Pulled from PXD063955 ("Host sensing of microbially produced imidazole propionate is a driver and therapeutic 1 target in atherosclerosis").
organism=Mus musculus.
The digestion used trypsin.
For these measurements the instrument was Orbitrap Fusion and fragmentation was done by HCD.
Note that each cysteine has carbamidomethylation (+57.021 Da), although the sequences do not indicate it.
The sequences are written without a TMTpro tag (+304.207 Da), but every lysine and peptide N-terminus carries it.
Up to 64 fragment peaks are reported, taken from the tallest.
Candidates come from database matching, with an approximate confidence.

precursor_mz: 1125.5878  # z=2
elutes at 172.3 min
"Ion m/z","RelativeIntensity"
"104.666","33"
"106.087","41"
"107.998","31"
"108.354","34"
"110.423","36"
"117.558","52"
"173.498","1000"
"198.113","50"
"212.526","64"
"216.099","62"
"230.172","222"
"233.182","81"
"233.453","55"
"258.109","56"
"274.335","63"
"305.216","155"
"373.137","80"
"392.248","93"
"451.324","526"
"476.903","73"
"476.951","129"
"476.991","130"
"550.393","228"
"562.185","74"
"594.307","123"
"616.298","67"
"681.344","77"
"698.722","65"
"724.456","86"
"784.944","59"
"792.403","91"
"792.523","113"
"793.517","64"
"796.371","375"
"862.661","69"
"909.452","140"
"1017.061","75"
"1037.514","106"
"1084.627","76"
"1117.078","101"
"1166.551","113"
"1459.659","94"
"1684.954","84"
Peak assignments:
451.324 y1
796.371 b5
550.393 y2
305.216 whole tag
909.452 b6
594.307 b3
792.523 y4
1166.551 b8
1037.514 b7
1117.078 p-NH3²⁺
392.248 b1
681.344 b4
1084.627 y6
Likeliest peptide: SSDSDLQEYELEVK
Estimated confidence: near certain, 99%
Competing matches: none
Calculated monoisotopic mass: 2249.1560 Da; Backbone bonds with an ion: 10 of 13; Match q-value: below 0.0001; Residues the ladder does not order: S2-D3, Y9-E10, L11-E12